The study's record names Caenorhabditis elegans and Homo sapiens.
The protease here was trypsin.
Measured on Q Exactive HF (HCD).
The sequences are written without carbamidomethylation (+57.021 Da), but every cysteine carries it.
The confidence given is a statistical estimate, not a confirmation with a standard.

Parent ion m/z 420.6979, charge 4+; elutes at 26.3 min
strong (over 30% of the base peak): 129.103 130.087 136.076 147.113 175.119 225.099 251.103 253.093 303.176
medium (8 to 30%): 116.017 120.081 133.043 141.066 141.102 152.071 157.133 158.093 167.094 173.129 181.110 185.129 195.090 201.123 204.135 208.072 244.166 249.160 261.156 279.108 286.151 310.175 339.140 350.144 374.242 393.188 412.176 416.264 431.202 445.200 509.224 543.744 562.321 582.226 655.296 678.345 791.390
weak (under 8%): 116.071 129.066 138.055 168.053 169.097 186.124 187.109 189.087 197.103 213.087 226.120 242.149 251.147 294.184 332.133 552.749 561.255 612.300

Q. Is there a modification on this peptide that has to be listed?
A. None to report.

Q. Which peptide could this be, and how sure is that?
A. SHNQDLGHAGSCLQR, probability 99%

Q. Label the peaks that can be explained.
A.
ion	m/z
y1	175.119
y2	303.176
y3	416.264
y7	791.390
b2	225.099
b3	339.140
b5	582.226
b8²⁺	445.200
b10²⁺	509.224
b11²⁺	552.749
y1-NH3	158.093
y2-NH3	286.151
b11-H2O²⁺	543.744
a2	197.103
immonium C(cam)	133.043

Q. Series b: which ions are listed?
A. b2, b3, b5, b8, b10 and b11.